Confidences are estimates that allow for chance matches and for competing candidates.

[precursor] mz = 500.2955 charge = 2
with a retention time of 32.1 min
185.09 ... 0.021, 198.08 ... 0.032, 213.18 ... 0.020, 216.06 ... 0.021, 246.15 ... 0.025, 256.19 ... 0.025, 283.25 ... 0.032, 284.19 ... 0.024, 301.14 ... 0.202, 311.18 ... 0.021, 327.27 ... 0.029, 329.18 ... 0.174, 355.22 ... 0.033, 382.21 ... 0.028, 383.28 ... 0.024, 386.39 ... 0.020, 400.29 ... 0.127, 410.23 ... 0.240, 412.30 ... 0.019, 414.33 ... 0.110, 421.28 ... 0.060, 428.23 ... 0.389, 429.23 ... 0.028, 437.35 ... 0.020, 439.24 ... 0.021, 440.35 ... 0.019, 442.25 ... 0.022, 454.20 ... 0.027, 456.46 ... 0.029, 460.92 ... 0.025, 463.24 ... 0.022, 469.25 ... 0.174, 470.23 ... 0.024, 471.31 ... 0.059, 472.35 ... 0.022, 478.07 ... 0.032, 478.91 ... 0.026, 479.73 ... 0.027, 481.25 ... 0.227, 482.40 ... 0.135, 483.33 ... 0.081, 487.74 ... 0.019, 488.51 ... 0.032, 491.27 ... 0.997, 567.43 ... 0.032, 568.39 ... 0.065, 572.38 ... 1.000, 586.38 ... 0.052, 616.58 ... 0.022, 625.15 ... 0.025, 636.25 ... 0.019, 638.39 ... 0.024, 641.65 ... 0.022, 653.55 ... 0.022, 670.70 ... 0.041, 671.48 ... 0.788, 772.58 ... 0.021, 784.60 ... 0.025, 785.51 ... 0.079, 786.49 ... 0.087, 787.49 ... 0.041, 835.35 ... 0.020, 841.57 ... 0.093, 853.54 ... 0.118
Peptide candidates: {"GTGLVASPAVK": "75%", "GTGIVASPAVK": "20%"}
I/L variants: identical fragment masses.
Precursor neutral mass: 998.576 Da
Ion assignments (first sequence): 198.08 b3-H2O+, 216.06 b3+, 246.15 y2+, 301.14 a4+, 311.18 b4-H2O+, 329.18 b4+, 400.29 a5+, 410.23 b5-H2O+, 414.33 y4+, 428.23 b5+, 429.23 b5+ isotope, 481.25 b6-H2O+, 491.27 prec-H2O++, 568.39 b7-H2O+, 572.38 y6+, 586.38 b7+, 671.48 y7+, 784.60 y8+, 841.57 y9+, 853.54 b10+

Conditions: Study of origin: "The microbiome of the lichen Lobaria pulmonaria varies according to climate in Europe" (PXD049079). Conditions of this sample: organism: Lobaria pulmonaria; material: lichen thallus; extract: SDS-PAGE gel band tryptic digest. The proteins had been digested by trypsin. Instrument = LTQ Orbitrap Elite; fragmentation = CID. Fragment masses are of low resolution, good to about 0.5 m/z.